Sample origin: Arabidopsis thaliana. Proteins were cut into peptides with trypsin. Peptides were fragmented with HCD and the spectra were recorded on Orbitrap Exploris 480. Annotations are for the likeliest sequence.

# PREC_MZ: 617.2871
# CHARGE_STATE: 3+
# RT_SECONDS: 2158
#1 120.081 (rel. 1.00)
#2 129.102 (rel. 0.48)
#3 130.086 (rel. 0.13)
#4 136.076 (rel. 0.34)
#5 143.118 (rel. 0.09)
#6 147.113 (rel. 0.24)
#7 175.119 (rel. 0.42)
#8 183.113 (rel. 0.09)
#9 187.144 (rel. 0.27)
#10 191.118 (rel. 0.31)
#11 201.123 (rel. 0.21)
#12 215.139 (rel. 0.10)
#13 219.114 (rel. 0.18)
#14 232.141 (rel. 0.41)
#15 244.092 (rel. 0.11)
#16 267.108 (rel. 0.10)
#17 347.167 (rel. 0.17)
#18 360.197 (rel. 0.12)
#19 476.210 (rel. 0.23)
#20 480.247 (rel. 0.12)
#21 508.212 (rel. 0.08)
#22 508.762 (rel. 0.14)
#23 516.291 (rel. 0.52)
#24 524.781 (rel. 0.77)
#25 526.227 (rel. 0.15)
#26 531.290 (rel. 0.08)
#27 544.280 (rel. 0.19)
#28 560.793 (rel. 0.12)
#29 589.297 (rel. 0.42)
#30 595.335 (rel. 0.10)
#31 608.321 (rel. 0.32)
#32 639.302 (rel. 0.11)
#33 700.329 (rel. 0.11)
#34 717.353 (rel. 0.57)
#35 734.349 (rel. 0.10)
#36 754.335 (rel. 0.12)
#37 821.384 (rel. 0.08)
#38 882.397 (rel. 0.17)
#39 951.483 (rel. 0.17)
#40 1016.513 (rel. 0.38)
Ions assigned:
175.119: y1 +R
360.197: y3 +AN
516.291: y5 +GV
734.349: y6 +W(diox)
821.384: y7 +S
267.108: b2 +HE
526.227: b5 +TAS
639.302: b6 +I
754.335: b7 +D
882.397: b8 +Q
508.212: b5-H2O
120.081: imm F
ID: HETASIDQFSW(diox)GVANR (probable, 90%)
Modifications: dioxidation on W11
Theoretical neutral mass: 1848.8391 Da
Precursor mass error: +0.2 ppm
Matched intensity: 30%
Neutral mass: 1848.839 Da
Order not shown by the fragments: H1-E2, T3-S5, G12-V13, A14-N15